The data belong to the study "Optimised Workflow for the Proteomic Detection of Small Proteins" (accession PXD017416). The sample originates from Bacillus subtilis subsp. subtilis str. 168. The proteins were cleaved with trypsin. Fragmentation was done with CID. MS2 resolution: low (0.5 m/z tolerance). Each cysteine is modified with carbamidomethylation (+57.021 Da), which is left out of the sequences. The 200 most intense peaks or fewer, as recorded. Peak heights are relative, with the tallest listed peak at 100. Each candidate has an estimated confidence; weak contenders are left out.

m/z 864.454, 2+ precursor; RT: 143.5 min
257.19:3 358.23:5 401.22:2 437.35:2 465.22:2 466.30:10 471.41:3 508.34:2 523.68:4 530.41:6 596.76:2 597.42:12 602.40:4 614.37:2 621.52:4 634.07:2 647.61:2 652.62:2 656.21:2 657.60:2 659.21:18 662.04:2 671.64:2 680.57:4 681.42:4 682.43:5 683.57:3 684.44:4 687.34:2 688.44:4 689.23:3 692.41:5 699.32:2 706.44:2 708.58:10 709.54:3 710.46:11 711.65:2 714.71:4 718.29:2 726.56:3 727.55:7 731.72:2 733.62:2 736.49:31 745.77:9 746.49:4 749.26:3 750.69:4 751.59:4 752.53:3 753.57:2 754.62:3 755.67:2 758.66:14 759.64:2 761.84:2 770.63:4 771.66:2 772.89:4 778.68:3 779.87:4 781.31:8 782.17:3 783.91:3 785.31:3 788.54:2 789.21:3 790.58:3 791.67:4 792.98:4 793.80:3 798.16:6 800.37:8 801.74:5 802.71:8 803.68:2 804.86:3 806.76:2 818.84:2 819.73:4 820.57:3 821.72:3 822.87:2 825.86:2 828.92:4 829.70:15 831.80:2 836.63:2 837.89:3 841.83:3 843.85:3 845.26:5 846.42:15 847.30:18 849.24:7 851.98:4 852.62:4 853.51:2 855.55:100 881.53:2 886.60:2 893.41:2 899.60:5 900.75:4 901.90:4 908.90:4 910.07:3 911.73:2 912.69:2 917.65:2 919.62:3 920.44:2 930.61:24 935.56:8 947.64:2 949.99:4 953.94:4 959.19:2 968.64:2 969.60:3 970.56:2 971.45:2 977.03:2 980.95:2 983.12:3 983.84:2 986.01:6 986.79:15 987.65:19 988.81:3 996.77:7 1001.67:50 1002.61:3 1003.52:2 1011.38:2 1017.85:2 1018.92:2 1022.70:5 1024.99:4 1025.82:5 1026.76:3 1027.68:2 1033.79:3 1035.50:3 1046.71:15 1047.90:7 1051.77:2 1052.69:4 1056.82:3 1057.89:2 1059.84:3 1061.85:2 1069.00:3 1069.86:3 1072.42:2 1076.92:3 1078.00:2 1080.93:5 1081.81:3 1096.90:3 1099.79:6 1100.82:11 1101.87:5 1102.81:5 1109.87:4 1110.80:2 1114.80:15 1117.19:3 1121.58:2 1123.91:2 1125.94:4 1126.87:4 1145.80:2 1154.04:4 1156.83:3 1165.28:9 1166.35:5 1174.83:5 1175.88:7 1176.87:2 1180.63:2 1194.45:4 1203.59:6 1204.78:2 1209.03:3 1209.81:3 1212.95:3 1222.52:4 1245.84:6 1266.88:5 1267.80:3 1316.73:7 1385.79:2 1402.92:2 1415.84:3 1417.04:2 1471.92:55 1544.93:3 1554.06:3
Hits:
1. QQPEMIATAVEELLR 0.99
Modifications: none | Share of listed intensity explained: 35% | Cleavages seen: 9 of 14 | Protein: Polyketide biosynthesis cytochrome P450 PksS (pksS, O31785) | Location: 269-283 | Species: Bacillus subtilis | Neutral mass: 1726.893 Da | Order not shown by the fragments: P3-E4, V10-E11, E12-R15
Labelled peaks:
| m/z | ion |
|---|---|
| 257.19 | b2 |
| 466.30 | b4-NH3 |
| 530.41 | y4 |
| 597.42 | b5-NH3 |
| 614.37 | b5 |
| 710.46 | b6-NH3 |
| 711.65 | b6-NH3 iso1 |
| 736.49 | y13^2+ |
| 758.66 | y6 |
| 759.64 | y6 iso1 |
| 800.37 | y14^2+ |
| 829.70 | y7 |
| 855.55 | prec-H2O^2+ |
| 881.53 | b8-H2O |
| 899.60 | b8 |
| 930.61 | y8 |
| 1001.67 | y9 |
| 1002.61 | y9 iso1 |
| 1114.80 | y10 |
| 1245.84 | y11 |
| 1471.92 | y13 |